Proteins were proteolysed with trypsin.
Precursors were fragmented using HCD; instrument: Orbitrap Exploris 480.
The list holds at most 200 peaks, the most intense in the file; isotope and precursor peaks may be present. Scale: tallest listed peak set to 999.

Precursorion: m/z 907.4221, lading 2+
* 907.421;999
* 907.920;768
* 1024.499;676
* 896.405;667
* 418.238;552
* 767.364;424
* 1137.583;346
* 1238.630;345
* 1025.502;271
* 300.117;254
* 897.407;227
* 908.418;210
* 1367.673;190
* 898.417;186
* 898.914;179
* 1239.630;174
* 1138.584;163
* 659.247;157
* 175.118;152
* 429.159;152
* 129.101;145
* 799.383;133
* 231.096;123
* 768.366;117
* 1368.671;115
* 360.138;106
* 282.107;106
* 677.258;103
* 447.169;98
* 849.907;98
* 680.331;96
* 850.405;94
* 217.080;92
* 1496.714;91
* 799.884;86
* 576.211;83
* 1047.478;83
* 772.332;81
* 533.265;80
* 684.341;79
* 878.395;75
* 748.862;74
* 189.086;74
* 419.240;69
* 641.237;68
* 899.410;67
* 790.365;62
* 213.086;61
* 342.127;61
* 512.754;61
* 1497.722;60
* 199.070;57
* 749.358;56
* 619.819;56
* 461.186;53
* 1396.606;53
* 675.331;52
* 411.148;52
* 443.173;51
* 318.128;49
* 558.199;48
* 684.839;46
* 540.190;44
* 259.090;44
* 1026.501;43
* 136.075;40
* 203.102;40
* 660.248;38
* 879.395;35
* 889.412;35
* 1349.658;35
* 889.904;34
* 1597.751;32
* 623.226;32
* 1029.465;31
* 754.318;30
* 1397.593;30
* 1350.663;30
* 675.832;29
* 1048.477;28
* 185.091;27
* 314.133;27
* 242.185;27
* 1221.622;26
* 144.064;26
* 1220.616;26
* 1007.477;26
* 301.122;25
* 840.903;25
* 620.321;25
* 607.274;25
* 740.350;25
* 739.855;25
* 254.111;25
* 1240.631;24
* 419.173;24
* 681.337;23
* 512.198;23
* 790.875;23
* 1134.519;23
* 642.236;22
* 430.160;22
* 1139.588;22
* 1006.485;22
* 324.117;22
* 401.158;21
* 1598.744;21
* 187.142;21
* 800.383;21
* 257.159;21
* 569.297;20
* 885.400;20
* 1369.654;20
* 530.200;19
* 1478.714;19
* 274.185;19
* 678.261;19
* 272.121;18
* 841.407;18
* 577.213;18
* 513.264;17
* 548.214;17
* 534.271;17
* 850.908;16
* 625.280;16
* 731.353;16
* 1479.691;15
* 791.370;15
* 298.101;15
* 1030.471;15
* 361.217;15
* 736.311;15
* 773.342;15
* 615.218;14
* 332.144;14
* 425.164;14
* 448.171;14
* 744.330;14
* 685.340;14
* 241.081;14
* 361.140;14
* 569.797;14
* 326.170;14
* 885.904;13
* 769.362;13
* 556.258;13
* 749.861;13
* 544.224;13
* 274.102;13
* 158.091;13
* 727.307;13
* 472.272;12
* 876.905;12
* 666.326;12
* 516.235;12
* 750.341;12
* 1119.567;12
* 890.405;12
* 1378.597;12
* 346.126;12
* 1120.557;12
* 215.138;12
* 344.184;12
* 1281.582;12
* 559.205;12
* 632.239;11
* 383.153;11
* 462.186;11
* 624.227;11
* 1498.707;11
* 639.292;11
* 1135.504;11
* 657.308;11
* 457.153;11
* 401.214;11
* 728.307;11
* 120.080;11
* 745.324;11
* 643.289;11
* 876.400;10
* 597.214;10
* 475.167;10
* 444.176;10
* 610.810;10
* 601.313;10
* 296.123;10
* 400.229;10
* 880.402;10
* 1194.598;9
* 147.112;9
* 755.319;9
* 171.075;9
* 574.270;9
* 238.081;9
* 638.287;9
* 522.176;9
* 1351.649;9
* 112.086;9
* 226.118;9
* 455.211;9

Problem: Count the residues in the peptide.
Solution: 16 residues in total.

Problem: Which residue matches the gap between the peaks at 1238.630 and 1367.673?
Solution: Peak-to-peak difference 129.043; matches glutamate (E), residue mass 129.043.

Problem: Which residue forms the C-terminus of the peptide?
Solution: Arginine, symbol R.

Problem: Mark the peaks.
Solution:
- 112.09: R-NH3 immonium
- 120.08: F immonium
- 158.09: y1-NH3
- 175.12: y1
- 185.09: int(TT-H2O)
- 187.14: int(TL-CO)
- 189.09: a2
- 199.07: b2-H2O
- 203.10: int(TT)
- 213.09: int(TE-H2O)
- 215.14: int(TL)
- 217.08: b2
- 231.10: int(TE)
- 241.08: int(EE-H2O)
- 242.19: int(LK)
- 257.16: y2-NH3
- 259.09: int(EE)
- 274.19: y2
- 300.12: b3-H2O
- 301.12: b3-H2O iso1
- 314.13: int(TTE-H2O)
- 318.13: b3
- 332.14: int(TTE)
- 342.13: int(TEE-H2O)
- 360.14: int(TEE)
- 361.14: int(TEE) iso1
- 361.22: y3
- 400.23: y4-H2O
- 401.21: y4-NH3
- 418.24: y4
- 419.17: a4
- 419.24: y4 iso1
- 429.16: b4-H2O
- 430.16: b4-H2O iso1
- 447.17: b4
- 448.17: b4 iso1
- 461.19: int(TTEE)
- 462.19: int(TTEE) iso1
- 472.27: int(ETLK)
- 512.75: y9++
- 516.24: y5-NH3
- 533.27: y5
- 534.27: y5 iso1
- 548.21: a5
- 558.20: b5-H2O
- 559.21: b5-H2O iso1
- 569.30: y10++
- 569.80: y10++ iso1
- 576.21: b5
- 577.21: b5 iso1
- 610.81: y11-H2O++
- 619.82: y11++
- 620.32: y11++ iso1
- 659.25: b6-H2O
- 660.25: b6-H2O iso1
- 675.33: y12-H2O++
- 675.83: y12-H2O++ iso1
- 677.26: b6
- 678.26: b6 iso1
- 680.33: y6
- 681.34: y6 iso1
- 684.34: y12++
- 684.84: y12++ iso1
- 685.34: y12++ iso2
- 739.86: y13-H2O++
- 740.35: y13-NH3++
- 748.86: y13++
- 749.36: y13++ iso1
- 749.86: y13++ iso2
- 750.34: y7-NH3
- 767.36: y7
- 768.37: y7 iso1
- 772.33: b7-H2O
- 773.34: b7-H2O iso1
- 799.38: y14++
- 799.88: y14++ iso1
- 800.38: y14++ iso2
- 840.90: y15-H2O++
- 841.41: y15-H2O++ iso1
- 849.91: y15++
- 850.41: y15++ iso1
- 850.91: y15++ iso2
- 878.40: y8-H2O
- 879.40: y8-H2O iso1
- 880.40: y8-H2O iso2
- 896.41: y8
- 897.41: y8 iso1
- 898.42: y8 iso2
- 907.42: prec++
- 907.92: prec++ iso1
- 908.42: prec++ iso2
- 1006.49: y9-H2O
- 1007.48: y9-NH3
- 1024.50: y9
- 1025.50: y9 iso1
- 1026.50: y9 iso2
- 1029.47: b9-H2O
- 1030.47: b9-H2O iso1
- 1047.48: b9
- 1048.48: b9 iso1
- 1119.57: y10-H2O
- 1134.52: b10
- 1137.58: y10
- 1138.58: y10 iso1
- 1139.59: y10 iso2
- 1220.62: y11-H2O
- 1221.62: y11-H2O iso1
- 1238.63: y11
- 1239.63: y11 iso1
- 1240.63: y11 iso2
- 1281.58: b11
- 1349.66: y12-H2O
- 1350.66: y12-H2O iso1
- 1367.67: y12
- 1368.67: y12 iso1
- 1378.60: b12-H2O
- 1396.61: b12
- 1478.71: y13-H2O
- 1479.69: y13-NH3
- 1496.71: y13
- 1497.72: y13 iso1
- 1597.75: y14
- 1598.74: y14 iso1

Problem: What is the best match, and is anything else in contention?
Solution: DTTEETLKESFDGSVR - almost certain, 99%

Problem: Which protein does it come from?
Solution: Nucleolin (NCL, P19338), residues 582 to 597.

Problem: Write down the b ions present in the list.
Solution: b2, b3, b4, b5, b6, b9, b10, b11 and b12.